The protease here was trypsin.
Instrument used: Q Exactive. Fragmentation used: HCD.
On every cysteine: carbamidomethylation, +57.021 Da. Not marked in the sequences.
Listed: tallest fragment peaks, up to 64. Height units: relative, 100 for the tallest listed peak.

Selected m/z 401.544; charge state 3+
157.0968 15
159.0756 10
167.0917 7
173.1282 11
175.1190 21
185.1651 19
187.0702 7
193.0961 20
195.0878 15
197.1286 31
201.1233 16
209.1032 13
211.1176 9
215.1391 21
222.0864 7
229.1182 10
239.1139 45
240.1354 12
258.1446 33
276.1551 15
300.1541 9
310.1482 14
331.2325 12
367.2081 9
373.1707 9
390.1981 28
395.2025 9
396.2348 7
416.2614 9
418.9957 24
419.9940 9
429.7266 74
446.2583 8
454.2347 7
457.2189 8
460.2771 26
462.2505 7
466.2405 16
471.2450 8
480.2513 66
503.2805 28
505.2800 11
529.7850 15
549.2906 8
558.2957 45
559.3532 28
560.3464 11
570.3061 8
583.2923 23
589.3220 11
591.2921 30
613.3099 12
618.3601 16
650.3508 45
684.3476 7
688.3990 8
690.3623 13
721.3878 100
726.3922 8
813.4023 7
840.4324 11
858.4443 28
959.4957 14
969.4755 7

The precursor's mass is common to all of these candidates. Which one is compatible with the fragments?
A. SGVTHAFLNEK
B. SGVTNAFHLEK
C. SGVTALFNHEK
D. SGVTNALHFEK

A = SGVTHAFLNEK. Matched b and y ions: 11 for A, 7 for B, 7 for C and 7 for D.

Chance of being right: 99%
Ion assignments: 276.1551 [y2] | 390.1981 [y3] | 503.2805 [y4] | 650.3508 [y5] | 721.3878 [y6] | 858.4443 [y7] | 429.7266 [y7++] | 959.4957 [y8] | 480.2513 [y8++] | 529.7850 [y9++] | 558.2957 [y10++] | 258.1446 [y2-H2O] | 373.1707 [y3-NH3] | 840.4324 [y7-H2O] | 471.2450 [y8-H2O++] | 549.2906 [y10-H2O++] | 157.0968 [int GV] | 173.1282 [int VT-CO] | 201.1233 [int VT] | 209.1032 [int HA] | 211.1176 [int TH-CO] | 239.1139 [int TH] | 310.1482 [int THA] | 395.2025 [int GVTH] | 457.2189 [int THAF]